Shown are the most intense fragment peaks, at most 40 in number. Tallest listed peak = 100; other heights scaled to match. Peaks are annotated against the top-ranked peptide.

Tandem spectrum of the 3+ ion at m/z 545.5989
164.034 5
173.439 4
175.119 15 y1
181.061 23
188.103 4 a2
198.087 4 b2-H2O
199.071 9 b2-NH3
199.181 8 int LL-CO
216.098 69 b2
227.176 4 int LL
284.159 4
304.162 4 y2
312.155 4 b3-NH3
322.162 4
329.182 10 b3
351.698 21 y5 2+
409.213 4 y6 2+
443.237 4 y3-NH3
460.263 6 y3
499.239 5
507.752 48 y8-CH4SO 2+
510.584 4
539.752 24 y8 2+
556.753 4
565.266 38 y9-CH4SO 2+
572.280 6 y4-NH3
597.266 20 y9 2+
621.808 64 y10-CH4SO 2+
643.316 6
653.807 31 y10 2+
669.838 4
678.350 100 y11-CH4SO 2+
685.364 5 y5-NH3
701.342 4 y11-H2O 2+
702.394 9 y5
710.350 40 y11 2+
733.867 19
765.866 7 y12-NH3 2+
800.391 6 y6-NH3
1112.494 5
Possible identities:
1. SQLLDNM(ox)DLERER - 99%
Mods: oxidation on M7; Formula: C65H111N21O26S; Bonds covered: 9 of 12; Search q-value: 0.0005; Protein match: Elongation factor 4 (lepA, Q182F4); Organism: Clostridioides difficile; Precursor neutral mass: 1633.775 Da; Stretches of unproven order: S1-Q2, N6-M7, L9-E10

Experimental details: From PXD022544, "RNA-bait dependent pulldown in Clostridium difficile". The sample comes from Clostridioides difficile 630. Experimental condition: strain: 630; material: cell lysate; extract: RNA-bait pull-down eluate (streptavidin beads). Proteolytic enzyme: trypsin. MS/MS on Orbitrap Fusion, fragmentation by HCD.